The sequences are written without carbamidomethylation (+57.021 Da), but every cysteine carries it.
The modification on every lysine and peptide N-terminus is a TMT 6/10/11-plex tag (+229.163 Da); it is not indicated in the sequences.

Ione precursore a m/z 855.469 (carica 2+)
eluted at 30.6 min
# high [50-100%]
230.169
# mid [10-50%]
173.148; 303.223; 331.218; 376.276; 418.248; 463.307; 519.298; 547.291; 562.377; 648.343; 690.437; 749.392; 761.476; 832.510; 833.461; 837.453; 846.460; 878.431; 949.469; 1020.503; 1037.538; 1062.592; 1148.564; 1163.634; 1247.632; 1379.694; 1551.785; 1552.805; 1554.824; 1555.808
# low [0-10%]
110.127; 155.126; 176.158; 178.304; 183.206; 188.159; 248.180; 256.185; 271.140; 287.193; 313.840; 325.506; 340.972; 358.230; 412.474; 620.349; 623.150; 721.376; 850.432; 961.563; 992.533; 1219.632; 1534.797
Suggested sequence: TSETTEAAQVSK
Probability correct: 99%
Modifications: only the fixed ones
Chemical formula: C66[13C]8H126N16[15N]2O27
Monoisotopic mass: 1708.9249 Da
Intensity explained: 72%
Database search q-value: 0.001
Source protein: PDZ domain-containing protein 8 (Pdzd8, B9EJ80)
Position in protein: 563-574
Species: Mus musculus
Neutral mass: 1708.923 Da
What each peak is: 230.17: tag ion, 271.14: int AAQ, 303.22: a1, 331.22: b1, 376.28: y1, 418.25: b2, 463.31: y2, 519.30: a3, 547.29: b3, 562.38: y3, 620.35: a4, 648.34: b4, 690.44: y4, 749.39: b5, 761.48: y5, 832.51: y6, 846.46: parent-H2O++, 850.43: a6, 878.43: b6, 949.47: b7, 961.56: y7, 1020.50: b8, 1062.59: y8, 1148.56: b9, 1163.63: y9, 1219.63: a10, 1247.63: b10

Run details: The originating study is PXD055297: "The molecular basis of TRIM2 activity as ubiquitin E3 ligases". The study's record names Homo sapiens and Mus musculus. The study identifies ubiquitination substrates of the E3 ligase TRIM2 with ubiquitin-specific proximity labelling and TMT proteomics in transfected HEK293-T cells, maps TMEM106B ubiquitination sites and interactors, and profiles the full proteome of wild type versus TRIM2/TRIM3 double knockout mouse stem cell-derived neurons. Experimental condition: method: TMT isobaric labelling, high pH reversed-phase fractionation, nanoLC-MS/MS DDA; fraction: fraction 7. The digesting enzyme was trypsin. The fragmentation method was HCD.